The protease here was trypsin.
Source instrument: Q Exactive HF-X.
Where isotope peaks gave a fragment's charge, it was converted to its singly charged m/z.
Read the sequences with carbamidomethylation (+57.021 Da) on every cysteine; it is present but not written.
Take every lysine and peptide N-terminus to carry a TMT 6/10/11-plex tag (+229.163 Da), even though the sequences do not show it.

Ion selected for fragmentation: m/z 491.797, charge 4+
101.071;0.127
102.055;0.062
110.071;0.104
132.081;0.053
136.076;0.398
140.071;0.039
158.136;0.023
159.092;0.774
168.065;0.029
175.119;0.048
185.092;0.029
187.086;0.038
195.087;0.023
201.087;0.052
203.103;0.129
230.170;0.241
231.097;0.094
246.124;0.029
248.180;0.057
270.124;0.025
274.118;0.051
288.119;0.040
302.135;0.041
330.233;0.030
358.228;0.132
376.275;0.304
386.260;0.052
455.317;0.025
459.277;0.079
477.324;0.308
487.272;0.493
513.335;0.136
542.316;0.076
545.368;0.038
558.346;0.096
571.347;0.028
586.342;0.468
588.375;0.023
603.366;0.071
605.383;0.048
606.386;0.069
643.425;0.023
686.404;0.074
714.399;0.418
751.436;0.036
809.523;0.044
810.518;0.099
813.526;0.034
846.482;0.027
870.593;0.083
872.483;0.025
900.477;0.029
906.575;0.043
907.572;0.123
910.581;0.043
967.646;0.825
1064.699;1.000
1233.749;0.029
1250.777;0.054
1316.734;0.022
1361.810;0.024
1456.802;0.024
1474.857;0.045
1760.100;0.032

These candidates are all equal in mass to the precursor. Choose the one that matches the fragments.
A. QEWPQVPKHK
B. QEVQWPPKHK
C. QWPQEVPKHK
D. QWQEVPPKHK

B, sequence QEVQWPPKHK. Matching b and y ions: 6 for A, 11 for B, 5 for C and 7 for D.

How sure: near certain, 99%
Ion assignments: 376.275: y_1, 513.335: y_2, 870.593: y_3, 967.646: y_4, 1064.699: y_5, 1250.777: y_6, 358.228: b_1, 487.272: b_2, 586.342: b_3, 714.399: b_4, 900.477: b_5, 1233.749: y_6-NH3, 1361.810: y_7-NH3, 330.233: a_1, 459.277: a_2, 558.346: a_3, 686.404: a_4, 872.483: a_5, 455.317: int(PK), 101.071: imm. Q, 102.055: imm. E, 110.071: imm. H, 159.092: imm. W, 230.170: whole tag